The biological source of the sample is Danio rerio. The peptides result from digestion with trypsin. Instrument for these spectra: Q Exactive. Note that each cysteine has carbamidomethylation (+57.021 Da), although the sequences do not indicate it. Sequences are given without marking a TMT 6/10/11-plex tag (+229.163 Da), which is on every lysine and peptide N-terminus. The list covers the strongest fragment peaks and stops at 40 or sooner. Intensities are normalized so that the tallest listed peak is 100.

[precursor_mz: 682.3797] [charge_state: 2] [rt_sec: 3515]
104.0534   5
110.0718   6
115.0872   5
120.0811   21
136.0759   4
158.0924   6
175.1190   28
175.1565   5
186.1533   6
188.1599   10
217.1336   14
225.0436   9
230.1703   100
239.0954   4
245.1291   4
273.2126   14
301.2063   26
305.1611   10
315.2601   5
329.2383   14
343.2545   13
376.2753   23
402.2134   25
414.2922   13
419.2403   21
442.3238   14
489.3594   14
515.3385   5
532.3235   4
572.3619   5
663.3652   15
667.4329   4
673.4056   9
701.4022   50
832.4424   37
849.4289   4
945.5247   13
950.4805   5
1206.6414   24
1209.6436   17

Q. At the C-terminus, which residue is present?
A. That is arginine (R).

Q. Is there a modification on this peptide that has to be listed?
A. None.

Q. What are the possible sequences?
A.
#1 ALTGEMIPFR (high, 99%)

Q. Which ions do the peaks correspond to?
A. y1 (175.1190), y3 (419.2403), y4 (532.3235), y5 (663.3652), y7 (849.4289), y8 (950.4805), b1 (301.2063), b2 (414.2922), b3 (515.3385), b4 (572.3619), b5 (701.4022), b6 (832.4424), b7 (945.5247), y1-NH3 (158.0924), y2-NH3 (305.1611), y3-NH3 (402.2134), a1 (273.2126), a5 (673.4056), int. PF-CO (217.1336), int. PF (245.1291), imm(M) (104.0534), imm(F) (120.0811), tag ion (230.1703)

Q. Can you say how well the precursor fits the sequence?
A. Against the calculated m/z of 682.3839, the error is -6.2 ppm.

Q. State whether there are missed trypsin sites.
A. No missed cleavages.

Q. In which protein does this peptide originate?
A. Tudor domain-containing protein 7A (tdrd7a, A6NAF9), residues 33 to 42.

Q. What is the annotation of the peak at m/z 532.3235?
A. Assignment for m/z 532.3235: y4, i.e. the last 4 residues (IPFR), charge 1+.